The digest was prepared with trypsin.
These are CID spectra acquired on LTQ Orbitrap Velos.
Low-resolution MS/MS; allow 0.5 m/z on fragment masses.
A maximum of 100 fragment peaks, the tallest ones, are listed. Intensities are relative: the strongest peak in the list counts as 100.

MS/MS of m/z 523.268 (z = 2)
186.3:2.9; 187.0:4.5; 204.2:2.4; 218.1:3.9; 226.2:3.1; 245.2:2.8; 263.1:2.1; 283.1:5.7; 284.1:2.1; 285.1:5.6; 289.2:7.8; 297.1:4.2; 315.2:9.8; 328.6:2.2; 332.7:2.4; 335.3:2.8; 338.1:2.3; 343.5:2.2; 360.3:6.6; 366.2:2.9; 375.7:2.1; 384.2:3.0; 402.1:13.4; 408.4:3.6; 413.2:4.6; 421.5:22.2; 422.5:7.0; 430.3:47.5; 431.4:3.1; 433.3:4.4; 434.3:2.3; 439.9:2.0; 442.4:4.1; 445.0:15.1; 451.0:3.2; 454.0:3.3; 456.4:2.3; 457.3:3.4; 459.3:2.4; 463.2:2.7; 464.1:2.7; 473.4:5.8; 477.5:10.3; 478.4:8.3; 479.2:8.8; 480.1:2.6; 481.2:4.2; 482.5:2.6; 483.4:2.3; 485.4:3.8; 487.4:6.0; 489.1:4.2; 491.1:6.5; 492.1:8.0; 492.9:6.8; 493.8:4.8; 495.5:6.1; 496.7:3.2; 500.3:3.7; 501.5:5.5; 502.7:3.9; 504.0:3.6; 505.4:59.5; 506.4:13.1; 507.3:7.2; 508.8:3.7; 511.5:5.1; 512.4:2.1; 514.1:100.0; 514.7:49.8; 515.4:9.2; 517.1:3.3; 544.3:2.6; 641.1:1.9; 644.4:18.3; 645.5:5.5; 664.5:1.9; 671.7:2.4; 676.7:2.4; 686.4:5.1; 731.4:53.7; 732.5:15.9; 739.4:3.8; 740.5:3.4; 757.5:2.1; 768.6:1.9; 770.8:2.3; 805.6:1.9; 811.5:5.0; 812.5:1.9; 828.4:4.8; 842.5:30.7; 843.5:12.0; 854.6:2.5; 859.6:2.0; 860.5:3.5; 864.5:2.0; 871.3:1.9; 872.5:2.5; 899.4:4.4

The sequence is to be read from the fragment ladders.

Charge 2+ and m/z 523.268 put the neutral mass of the precursor at 1044.521 Da.

Here is the y series, read from the C-terminus and starting from water plus a proton (19.018):
y2 218.1: +199.1 = possibly A + K/Q
y3 289.2: +71.1 = A
y4 360.3: +71.1 = A
y5 473.4: +113.1 = L/I
y7 644.4: +171.0 = possibly G + N
y8 731.4: +87.0 = S
MH+ exceeds the last y ion by 314.1, corresponding to possibly K/Q + W

b series from the N-terminal end, starting value H+ (1.007):
b(n) 187.0: +186.0 = possibly W, or A + D, or E + G, or S + V
b(n) 315.2: +128.2 = K/Q
b(n) 402.1: +86.9 = S
b(n) 828.4: +426.3 = unidentified residues
b(n) 899.4: +71.0 = A
Remaining mass between the last b ion and MH+ - H2O: 128.1 = K/Q

From these steps alone: {186.0}(K/Q)S{171.0}LAAA(K/Q). L = Leu or Ile.

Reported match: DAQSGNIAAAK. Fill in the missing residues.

The gap of 186.0 is DA, calculated 186.064.
The gap of 171.0 is GN, calculated 171.064.
Its calculated mass is 1044.520 Da, and the precursor gives 1044.521.

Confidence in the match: 99%
Peaks accounted for:
y2 +AK	218.1
y3 +A	289.2
y4 +A	360.3
y5 +I	473.4
y7 +GN	644.4
y8 +S	731.4
y9²⁺ +Q	430.3
b2 +DA	187.0
b3 +Q	315.2
b4 +S	402.1
b9	828.4
b10 +A	899.4
y9-NH3	842.5
b3-H2O	297.1
b4-H2O	384.2
b8-H2O	739.4
parent-H2O²⁺	514.1
y7 isotope	645.5
y8 isotope	732.5
y9-NH3 isotope	843.5